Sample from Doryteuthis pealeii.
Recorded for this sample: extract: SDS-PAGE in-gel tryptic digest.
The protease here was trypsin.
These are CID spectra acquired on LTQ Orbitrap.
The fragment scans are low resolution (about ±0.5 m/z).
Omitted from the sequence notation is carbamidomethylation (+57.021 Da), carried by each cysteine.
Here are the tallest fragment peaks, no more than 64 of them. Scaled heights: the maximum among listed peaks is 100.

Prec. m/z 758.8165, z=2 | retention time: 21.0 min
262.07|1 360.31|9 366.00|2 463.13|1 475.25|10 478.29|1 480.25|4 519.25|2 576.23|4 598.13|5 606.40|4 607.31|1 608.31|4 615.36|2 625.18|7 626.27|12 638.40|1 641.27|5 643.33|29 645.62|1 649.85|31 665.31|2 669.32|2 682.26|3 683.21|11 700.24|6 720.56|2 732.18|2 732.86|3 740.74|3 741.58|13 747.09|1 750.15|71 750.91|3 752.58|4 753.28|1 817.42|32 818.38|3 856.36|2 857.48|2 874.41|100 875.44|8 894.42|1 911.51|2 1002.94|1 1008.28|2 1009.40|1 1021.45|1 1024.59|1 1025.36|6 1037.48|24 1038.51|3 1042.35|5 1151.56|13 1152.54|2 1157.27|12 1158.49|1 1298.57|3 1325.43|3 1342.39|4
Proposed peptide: SMFNYGPNMDGQR (99%)
Modifications: none
Elemental formula: C63H93N19O21S2
Explained intensity: 86%
Backbone bonds with an ion: 9 of 12
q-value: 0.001
Protein match: Reflectin-like protein A2 (D3UA44)
Location: 68-80
Order not fixed by the main ion series: S1-M2, P7-N8, G11-Q12
Labelled peaks: y3 = 360.31, y4 = 475.25, b4 = 480.25, y10++ = 576.23, y5 = 606.40, y5 M+1 = 607.31, a5 = 615.36, b5-H2O = 625.18, b5-NH3 = 626.27, b5 = 643.33, y11++ = 649.85, b6-H2O = 682.26, b6-NH3 = 683.21, b6 = 700.24, parent-H2O++ = 750.15, y7 = 817.42, y7 M+1 = 818.38, y8-H2O = 856.36, y8-NH3 = 857.48, y8 = 874.41, y8 M+1 = 875.44, b9-NH3 = 1025.36, y9 = 1037.48, y9 M+1 = 1038.51, b9 = 1042.35, y10 = 1151.56, y10 M+1 = 1152.54, b10 = 1157.27, y11 = 1298.57, b12-NH3 = 1325.43, b12 = 1342.39